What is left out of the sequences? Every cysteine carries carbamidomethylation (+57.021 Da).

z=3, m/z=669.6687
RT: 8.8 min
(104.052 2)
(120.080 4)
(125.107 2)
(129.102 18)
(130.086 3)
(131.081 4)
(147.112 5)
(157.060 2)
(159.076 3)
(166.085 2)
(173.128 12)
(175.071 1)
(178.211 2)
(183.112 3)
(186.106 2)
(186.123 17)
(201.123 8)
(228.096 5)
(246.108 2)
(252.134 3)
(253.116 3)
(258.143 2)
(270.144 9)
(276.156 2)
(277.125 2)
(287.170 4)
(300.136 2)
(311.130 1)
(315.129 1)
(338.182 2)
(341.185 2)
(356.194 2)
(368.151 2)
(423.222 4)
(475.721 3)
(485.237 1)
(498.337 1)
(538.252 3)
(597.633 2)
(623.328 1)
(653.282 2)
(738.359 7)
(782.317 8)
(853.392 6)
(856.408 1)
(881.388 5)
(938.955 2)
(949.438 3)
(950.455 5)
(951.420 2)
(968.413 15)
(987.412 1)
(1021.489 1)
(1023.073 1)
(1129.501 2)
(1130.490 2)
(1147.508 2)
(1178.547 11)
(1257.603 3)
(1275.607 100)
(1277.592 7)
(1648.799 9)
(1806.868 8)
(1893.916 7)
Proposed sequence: LSSASTGKPPLSVEDDFEK
Estimated confidence: 99%
Also possible: none
Formula: C87H139N21O33
Theoretical neutral mass: 2005.9844 Da
Error: -0.1 ppm
Cleavages seen: 13 of 18
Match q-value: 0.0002
Precursor neutral mass: 2005.984 Da
Order not fixed by the main ion series: S3-A4, S5-K8, P10-L11
Marked peaks:
- y11, 1275.61
- y1-H2O, 129.10
- int(GK), 186.12
- y8, 968.41
- a2, 173.13
- y10, 1178.55
- b3-H2O, 270.14
- y15, 1648.80
- b2, 201.12
- y6, 782.32
- y17, 1806.87
- y18, 1893.92
- y7, 881.39
- int(SSA-H2O), 228.10
- y1, 147.11
- int(SA-CO), 131.08
- int(TGK), 287.17
- F immonium, 120.08
- y3, 423.22
- y4, 538.25
- b2-H2O, 183.11
- y1-NH3, 130.09
- int(SA), 159.08
- y11-H2O, 1257.60
- y5, 653.28
- b4-H2O, 341.19
- y2-H2O, 258.14
- y18-NH3(2+), 938.96
- int(SSA), 246.11
- int(SS-H2O), 157.06
- y2, 276.16
- int(SS), 175.07

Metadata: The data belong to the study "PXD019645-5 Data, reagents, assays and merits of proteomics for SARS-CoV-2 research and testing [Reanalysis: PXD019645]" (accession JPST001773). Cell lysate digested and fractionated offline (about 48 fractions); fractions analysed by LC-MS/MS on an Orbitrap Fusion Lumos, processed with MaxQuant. For digestion, trypsin was used. Which instrument? Orbitrap Fusion Lumos.